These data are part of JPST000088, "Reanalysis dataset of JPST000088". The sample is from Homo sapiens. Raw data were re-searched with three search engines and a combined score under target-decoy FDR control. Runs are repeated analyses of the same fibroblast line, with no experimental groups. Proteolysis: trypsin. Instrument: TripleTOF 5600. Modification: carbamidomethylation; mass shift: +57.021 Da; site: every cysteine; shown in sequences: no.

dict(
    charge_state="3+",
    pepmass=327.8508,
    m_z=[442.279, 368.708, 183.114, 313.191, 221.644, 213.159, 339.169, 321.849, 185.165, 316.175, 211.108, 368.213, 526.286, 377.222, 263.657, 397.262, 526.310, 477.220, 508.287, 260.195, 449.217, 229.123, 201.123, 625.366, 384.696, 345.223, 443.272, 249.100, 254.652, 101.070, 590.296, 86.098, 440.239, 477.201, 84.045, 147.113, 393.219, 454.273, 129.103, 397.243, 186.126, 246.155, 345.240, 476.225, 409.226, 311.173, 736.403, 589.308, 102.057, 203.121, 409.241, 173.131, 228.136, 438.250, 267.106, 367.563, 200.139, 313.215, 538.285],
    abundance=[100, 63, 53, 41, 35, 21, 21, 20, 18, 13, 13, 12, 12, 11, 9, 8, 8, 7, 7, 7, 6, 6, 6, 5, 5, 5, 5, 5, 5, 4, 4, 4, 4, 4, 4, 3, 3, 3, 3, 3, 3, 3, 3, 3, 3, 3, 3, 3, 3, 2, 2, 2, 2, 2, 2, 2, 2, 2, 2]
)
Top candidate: EVQVEHIK
Assignment confidence: 0.99
Could also be: n/a
Mods: none | Molecular formula: C43H72N12O14 | Intensity explained: 43% | Bond coverage: 6 of 7 | Protein: Carboxymethylenebutenolidase homolog (CMBL, Q96DG6) | Neutral mass: 980.531 Da
Assigned peaks:
  84.045 imm. E-H2O
  86.098 imm. L/I
  102.057 a1+
  129.103 y1-H2O+
  147.113 y1+
  201.123 a2+
  211.108 b2-H2O+
  229.123 b2+
  254.652 y4-H2O++
  260.195 y2+
  263.657 y4++
  313.191 y5++
  321.849 p-H2O+++
  339.169 b3-H2O+
  368.213 y6-H2O++
  368.708 y6-NH3++
  377.222 y6++
  397.262 y3+
  409.226 b7-H2O++
  508.287 y4-H2O+
  526.310 y4+
  625.366 y5+
  736.403 y6-NH3+